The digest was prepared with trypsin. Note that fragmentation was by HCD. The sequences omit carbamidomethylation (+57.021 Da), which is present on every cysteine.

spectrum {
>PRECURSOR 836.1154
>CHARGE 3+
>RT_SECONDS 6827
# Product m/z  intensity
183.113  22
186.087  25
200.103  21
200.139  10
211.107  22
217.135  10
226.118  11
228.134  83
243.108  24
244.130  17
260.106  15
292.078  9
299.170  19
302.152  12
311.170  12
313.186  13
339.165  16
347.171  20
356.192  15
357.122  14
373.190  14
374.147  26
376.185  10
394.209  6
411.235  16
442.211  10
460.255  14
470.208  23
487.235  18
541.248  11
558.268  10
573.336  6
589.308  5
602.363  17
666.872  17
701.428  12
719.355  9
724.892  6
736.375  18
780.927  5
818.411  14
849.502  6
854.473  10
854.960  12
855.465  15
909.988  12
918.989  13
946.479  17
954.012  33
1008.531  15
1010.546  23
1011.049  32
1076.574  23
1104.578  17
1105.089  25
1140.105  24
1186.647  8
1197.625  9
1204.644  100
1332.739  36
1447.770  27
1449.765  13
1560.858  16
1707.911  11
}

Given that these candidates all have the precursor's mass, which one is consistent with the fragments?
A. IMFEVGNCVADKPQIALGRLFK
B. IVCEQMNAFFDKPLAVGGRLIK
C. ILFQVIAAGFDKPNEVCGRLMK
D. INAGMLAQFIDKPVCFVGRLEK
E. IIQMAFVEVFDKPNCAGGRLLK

(D)
Matched b and y ions stand at 0 for A, 1 for B, 0 for C, 20 for D and 2 for E.

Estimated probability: 99%
Labelled peaks:
602.363,y5
701.428,y6
1008.531,y8
1204.644,y10
1332.739,y11
666.872,y11^2
1447.770,y12
1560.858,y13
780.927,y13^2
1707.911,y14
854.473,y14^2
954.012,y16^2
1010.546,y17^2
1104.578,y19^2
1140.105,y20^2
228.134,b2
299.170,b3
356.192,b4
487.235,b5
946.479,b9
1186.647,y10-H2O
909.988,y15-NH3^2
211.107,b2-NH3
339.165,b4-NH3
470.208,b5-NH3
200.139,a2
186.087,int NA
200.103,int AQ
243.108,int NAG
244.130,int DK
260.106,int VC
302.152,int GML
313.186,int LAQ
347.171,int AQF
373.190,int AGML
374.147,int NAGM
376.185,int FID
460.255,int LAQF
1011.049,y17^2 M+1
1105.089,y19^2 M+1